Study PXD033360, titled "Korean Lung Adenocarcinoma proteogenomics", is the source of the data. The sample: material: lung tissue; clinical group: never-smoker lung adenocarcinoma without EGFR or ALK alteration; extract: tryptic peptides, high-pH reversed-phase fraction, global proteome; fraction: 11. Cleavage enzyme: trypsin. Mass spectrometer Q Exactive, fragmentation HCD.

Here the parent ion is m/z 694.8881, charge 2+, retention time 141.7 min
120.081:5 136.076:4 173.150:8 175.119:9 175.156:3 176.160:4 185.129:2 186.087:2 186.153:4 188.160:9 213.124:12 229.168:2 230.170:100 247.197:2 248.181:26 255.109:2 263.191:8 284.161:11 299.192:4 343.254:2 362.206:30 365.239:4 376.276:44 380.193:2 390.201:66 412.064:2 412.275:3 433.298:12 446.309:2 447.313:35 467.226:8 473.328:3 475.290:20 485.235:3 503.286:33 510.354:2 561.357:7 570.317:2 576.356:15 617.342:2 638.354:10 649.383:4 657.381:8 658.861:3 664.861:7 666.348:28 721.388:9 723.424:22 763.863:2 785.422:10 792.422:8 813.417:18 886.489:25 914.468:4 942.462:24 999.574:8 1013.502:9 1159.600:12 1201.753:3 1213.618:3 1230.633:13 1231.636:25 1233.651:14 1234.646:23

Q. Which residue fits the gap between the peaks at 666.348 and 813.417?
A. The gap comes to 147.069. The residue that fits is phenylalanine (F), residue mass 147.068.

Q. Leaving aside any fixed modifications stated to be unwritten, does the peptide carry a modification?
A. Yes, it is modified: a TMT 6/10/11-plex tag on the N-terminus, carbamidomethylation on C1 and a TMT 6/10/11-plex tag on K7.

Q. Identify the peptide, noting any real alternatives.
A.
#1 [TMT6plex]-C[Carbamidomethyl]IYFEAK[TMT6plex] 99%

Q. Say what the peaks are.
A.
120.081	imm F
136.076	imm Y
230.170	cleaved tag
362.206	a(1)
376.276	y(1)
390.201	b(1)
447.313	y(2)
475.290	a(2)
503.286	b(2)
576.356	y(3)
638.354	a(3)
666.348	b(3)
723.424	y(4)
785.422	a(4)
813.417	b(4)
886.489	y(5)
914.468	a(5)
942.462	b(5)
999.574	y(6)
1013.502	b(6)

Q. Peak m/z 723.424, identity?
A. That peak, m/z 723.424, is y(4): the last 4 residues (FEAK), charge 1+.

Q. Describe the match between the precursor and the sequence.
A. m/z (calc) = 694.8861; error = +2.9 ppm.

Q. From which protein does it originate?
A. Ribosome biogenesis protein BRX1 homolog (BRIX1, Q8TDN6), residues 115 to 121.